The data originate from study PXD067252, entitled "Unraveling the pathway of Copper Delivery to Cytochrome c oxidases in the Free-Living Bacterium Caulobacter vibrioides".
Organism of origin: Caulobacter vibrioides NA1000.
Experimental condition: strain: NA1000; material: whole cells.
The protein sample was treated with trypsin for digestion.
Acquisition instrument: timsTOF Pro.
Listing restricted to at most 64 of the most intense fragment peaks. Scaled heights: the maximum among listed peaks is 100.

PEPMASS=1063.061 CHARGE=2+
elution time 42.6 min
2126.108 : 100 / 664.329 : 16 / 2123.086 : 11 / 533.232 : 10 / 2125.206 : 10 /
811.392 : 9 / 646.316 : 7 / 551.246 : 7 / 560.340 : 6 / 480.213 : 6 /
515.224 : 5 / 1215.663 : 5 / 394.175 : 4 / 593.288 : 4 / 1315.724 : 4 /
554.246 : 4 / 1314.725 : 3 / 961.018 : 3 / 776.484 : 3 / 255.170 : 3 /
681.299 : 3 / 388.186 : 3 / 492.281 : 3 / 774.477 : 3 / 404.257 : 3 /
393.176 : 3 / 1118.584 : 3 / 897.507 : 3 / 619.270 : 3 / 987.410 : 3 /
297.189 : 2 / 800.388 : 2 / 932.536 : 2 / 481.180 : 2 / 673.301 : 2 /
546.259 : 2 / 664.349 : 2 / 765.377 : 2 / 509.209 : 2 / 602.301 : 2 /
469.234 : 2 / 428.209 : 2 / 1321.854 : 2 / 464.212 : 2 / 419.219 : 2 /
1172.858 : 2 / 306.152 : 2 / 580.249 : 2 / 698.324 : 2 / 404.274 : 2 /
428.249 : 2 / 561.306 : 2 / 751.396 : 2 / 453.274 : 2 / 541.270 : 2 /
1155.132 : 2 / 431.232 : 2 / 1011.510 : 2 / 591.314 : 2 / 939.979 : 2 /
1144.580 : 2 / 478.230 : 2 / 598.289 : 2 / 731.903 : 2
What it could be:
#1 SAYASALFPVGESATIGVAVSK [0.90]
Modified residues: none; Calculated mass: 2124.1103 Da; Explained intensity: 26%; Bonds covered: 10 of 21; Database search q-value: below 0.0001; Species: Caulobacter vibrioides; Precursor neutral mass: 2124.107 Da
Fragment ions: 664.329 b7, 533.232 b6-18, 811.392 b8, 646.316 b7-18, 551.246 b6, 560.340 y6, 480.213 b5, 1315.724 y14 M+1, 1314.725 y14, 774.477 y8, 404.257 y4, 393.176 b4, 1118.584 y12, 932.536 y10